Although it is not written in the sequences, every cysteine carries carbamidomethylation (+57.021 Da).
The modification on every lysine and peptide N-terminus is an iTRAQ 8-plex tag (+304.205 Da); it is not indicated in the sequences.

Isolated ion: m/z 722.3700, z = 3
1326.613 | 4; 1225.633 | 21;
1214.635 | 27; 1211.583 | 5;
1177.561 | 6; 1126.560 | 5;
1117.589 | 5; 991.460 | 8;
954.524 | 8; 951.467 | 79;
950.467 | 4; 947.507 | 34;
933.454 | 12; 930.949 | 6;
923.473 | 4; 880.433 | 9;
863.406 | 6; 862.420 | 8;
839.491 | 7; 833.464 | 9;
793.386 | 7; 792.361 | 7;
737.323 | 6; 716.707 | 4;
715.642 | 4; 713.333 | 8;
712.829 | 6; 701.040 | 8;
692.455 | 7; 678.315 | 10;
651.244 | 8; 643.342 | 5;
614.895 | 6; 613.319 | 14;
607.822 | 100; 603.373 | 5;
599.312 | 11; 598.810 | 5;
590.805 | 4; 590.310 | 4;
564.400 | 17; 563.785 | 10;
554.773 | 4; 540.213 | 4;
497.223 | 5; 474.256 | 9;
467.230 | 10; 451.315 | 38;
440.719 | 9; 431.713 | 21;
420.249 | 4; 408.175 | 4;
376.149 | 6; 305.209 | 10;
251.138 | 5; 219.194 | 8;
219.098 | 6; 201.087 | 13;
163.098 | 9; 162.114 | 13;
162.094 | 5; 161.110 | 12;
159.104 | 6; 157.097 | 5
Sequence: SQ[Deamidated]ASNSAPYDM[Oxidation]QIK
Estimated confidence: tentative
Not ruled out: SQASN[Deamidated]SAPYDM[Oxidation]QIK [speculative]
Localization is not certain.
Source protein: Ras-related protein Rab-1 (PTTT1_LOCUS31485, A0A8J9SAD2); Residues: 2-15; Taxon: Phaeodactylum tricornutum; Precursor neutral mass: 2164.088 Da
Peak labels for the first candidate: 201.087 = internal Q[Deamidated]A | 376.149 = internal PYD | 420.249 = y4++ | 451.315 = y1+ | 564.400 = y2+ | 598.810 = y7-H2O++ | 599.312 = y7-NH3++ | 607.822 = y7++ | 643.342 = y8++ | 651.244 = internal PYDM[Oxidation]Q | 692.455 = y3+ | 701.040 = parent-CH4SO+++ | 716.707 = parent-NH3+++ | 793.386 = b5+ | 839.491 = y4+ | 862.420 = b6-H2O+ | 863.406 = b6-NH3+ | 880.433 = b6+ | 923.473 = a7+ | 933.454 = b7-H2O+ | 951.467 = b7+ | 954.524 = y5+ | 1117.589 = y6+ | 1211.583 = b9+ | 1214.635 = y7+ | 1326.613 = b10+

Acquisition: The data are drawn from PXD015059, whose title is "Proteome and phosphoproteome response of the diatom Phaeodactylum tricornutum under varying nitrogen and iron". Taxon: Phaeodactylum tricornutum. Experimental condition: material: cells. Digested with trypsin. Mass spectrometer: LTQ Orbitrap Velos.